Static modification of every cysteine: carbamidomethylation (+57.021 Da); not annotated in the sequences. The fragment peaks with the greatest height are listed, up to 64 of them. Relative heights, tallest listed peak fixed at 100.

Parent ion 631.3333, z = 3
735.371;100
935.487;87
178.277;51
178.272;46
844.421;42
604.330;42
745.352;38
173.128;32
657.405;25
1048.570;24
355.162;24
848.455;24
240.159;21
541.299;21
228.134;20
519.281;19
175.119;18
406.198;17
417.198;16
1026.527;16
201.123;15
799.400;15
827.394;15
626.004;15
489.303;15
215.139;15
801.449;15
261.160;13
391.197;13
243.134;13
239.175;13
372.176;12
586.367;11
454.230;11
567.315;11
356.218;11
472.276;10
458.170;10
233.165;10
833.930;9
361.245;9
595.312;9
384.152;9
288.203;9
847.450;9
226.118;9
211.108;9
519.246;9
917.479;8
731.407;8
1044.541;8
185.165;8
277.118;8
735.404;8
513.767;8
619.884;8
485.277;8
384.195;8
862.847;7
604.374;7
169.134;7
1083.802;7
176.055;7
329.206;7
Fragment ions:
361.245,y3
489.303,y4
604.330,y5
735.371,y6
848.455,y7
935.487,y8
1048.570,y9
228.134,b2
391.197,b3
745.352,b6
844.421,b7
1044.541,b9
472.276,y4-NH3
917.479,y8-H2O
211.108,b2-NH3
827.394,b7-NH3
1026.527,b9-H2O
173.128,internal-IS-CO
201.123,internal-IS
215.139,internal-TI
226.118,internal-PQ
355.162,internal-PQE
454.230,internal-PQEV
567.315,internal-PQEVI
Best hit: LNYPQEVISIMDQTIK
Match confidence: 0.99
Calculated mass: 1890.9761 Da; Error: +1.0 ppm; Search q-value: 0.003; Source protein: DNA replication licensing factor MCM4 (MCM4, P30665); Position in protein: 262-277; Organism: Saccharomyces cerevisiae; Measured neutral mass: 1890.978 Da; Cleavage: one end was not made by the enzyme; Order taken from the database: L1-N2, P4-E6, T14-K16

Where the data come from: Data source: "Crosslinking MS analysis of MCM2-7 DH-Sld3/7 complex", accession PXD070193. Sample: Saccharomyces cerevisiae. Experimental condition: run type: fraction series; material: purified MCM2-7 double hexamer-Sld3/Sld7 protein complex; treatment: BS3 crosslinking; dose: 5 mM BS3; extract: tryptic peptides, size exclusion enriched crosslinked peptides; fraction: SEC fraction 8. The digesting enzyme was trypsin. The instrument used was Orbitrap Fusion Lumos.